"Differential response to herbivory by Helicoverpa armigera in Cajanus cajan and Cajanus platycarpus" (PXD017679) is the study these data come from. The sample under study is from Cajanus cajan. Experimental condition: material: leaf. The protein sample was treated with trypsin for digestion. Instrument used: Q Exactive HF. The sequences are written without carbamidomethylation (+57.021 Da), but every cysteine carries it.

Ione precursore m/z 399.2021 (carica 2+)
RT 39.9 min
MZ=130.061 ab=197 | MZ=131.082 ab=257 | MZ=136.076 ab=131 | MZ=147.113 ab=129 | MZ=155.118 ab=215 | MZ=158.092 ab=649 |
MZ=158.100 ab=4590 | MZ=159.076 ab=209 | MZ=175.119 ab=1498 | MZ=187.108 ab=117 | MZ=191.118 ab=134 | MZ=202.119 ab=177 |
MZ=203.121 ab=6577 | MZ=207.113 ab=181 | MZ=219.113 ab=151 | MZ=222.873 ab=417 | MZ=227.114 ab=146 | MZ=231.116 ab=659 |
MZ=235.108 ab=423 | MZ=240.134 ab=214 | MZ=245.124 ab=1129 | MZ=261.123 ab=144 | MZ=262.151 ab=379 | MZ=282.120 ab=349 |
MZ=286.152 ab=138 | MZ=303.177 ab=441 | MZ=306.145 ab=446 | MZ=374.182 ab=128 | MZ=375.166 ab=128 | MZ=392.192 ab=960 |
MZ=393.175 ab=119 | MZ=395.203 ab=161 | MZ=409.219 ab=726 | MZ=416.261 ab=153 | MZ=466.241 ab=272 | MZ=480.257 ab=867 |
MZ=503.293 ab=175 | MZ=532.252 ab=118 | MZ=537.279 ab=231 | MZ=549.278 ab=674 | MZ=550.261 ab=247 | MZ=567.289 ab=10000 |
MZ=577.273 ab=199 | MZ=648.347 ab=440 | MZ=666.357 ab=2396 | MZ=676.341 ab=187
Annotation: y1 +R (175.119), y2 +S (262.151), y3 +F (409.219), y4 +A (480.257), y5 +S (567.289), y6 +V (666.357), b2 +MV (231.116), y1-NH3 (158.092), y2-NH3 (245.124), y3-NH3 (392.192), y5-H2O (549.278), y5-NH3 (550.261), y6-H2O (648.347), a2 (203.121), int SA-CO (131.082), int SA (159.076), int VS (187.108), int AF-CO (191.118), int FS-CO (207.113), int AF (219.113), int FS (235.108), int SAF (306.145), int SAFS (393.175)
Suggested sequence: MVSAFSR, probability 99%
Formula: C34H56N10O10S; Calculated monoisotopic mass: 796.3902 Da; Precursor error: -0.6 ppm; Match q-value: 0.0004; Source protein: Aminopeptidase N (KK1_011902, A0A151TF15); Residues: 935-941; Neutral mass: 796.390 Da; Order not shown by the fragments: none